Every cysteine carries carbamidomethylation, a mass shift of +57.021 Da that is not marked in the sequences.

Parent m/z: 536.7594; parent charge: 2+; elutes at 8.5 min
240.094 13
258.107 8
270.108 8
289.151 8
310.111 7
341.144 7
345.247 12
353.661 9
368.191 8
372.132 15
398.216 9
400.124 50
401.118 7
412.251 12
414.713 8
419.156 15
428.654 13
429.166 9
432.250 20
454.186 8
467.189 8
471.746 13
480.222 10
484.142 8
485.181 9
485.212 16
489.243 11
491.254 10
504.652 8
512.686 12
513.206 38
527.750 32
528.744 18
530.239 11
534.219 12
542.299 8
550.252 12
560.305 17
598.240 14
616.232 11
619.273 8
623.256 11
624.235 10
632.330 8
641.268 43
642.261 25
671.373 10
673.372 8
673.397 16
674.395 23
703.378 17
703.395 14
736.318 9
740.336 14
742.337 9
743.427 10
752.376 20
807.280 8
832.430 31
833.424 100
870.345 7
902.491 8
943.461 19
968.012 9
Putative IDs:
  QE[Dehydrated]CLQVTGR (confidence 90%)
PTMs: dehydration on E2; Formula: C43H73N15O15S; Theoretical neutral mass: 1071.5131 Da; Intensity explained: 42%; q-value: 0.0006; Measured neutral mass: 1071.504 Da; Residues whose order the peaks leave open: Q1-E2, T7-R9
Identified fragments: 432.250 -> y(4); 560.305 -> y(5); 673.397 -> y(6); 833.424 -> y(7); 240.094 -> b(2); 400.124 -> b(3); 513.206 -> b(4); 641.268 -> b(5); 740.336 -> b(6); 542.299 -> y(5)-H2O; 623.256 -> b(5)-H2O; 624.235 -> b(5)-NH3; 372.132 -> a(3); 485.212 -> a(4); 527.750 -> precursor-H2O++

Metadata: Cleavage enzyme: trypsin. MS instrument: timsTOF Pro.